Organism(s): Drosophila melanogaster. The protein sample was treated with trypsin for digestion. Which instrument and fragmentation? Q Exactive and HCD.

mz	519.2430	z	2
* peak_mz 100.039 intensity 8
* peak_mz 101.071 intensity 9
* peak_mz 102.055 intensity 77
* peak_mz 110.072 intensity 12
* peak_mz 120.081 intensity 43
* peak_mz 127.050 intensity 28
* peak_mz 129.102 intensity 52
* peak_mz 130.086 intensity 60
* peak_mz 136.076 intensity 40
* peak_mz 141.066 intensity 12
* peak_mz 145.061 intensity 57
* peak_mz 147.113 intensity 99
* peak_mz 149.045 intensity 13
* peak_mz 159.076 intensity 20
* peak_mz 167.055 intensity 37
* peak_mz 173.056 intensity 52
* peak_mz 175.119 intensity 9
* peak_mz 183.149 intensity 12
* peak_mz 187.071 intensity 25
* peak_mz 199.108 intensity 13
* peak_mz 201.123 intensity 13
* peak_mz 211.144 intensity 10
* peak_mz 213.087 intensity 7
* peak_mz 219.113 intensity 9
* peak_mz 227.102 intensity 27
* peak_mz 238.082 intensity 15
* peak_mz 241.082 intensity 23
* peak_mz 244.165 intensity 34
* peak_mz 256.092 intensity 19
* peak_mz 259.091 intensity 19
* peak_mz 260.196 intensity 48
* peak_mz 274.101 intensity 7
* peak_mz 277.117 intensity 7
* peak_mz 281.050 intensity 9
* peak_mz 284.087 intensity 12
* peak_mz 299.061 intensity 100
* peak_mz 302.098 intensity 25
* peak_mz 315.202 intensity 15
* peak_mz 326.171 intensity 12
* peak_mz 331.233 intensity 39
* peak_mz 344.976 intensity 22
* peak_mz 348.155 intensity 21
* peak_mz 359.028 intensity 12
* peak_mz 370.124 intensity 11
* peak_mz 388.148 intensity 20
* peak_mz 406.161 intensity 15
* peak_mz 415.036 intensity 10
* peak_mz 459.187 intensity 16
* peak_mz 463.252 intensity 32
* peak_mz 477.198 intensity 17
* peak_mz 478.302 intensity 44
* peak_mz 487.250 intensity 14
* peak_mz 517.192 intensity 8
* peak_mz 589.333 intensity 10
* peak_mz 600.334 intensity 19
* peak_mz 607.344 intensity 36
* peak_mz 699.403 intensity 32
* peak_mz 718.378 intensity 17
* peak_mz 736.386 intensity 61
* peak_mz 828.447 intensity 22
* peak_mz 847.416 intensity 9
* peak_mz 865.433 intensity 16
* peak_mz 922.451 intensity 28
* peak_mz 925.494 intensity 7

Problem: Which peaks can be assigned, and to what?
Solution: y1 = 147.113; y2 = 260.196; y3 = 331.233; y4 = 478.302; y5 = 607.344; y6 = 736.386; y7 = 865.433; y8 = 922.451; b2 = 173.056; b3 = 302.098; y1-H2O = 129.102; y1-NH3 = 130.086; y5-H2O = 589.333; y6-H2O = 718.378; y7-H2O = 847.416; b3-H2O = 284.087; a2 = 145.061; a3 = 274.101; int GE-CO = 159.076; int GE = 187.071; int FA = 219.113; int EE-H2O = 241.082; int EE = 259.091; int EF = 277.117; int EFA = 348.155; int EEF-H2O = 388.148; int EEF = 406.161; int EEFA = 477.198; imm E = 102.055; imm F = 120.081

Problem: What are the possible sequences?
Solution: N(+0.98)GEEEFAIK
Conf.: confident, 99%
Other candidates: none

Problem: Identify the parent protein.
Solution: Serine/threonine-protein kinase RIO1 (RIOK1, Q9VTL5), residues 224 to 232.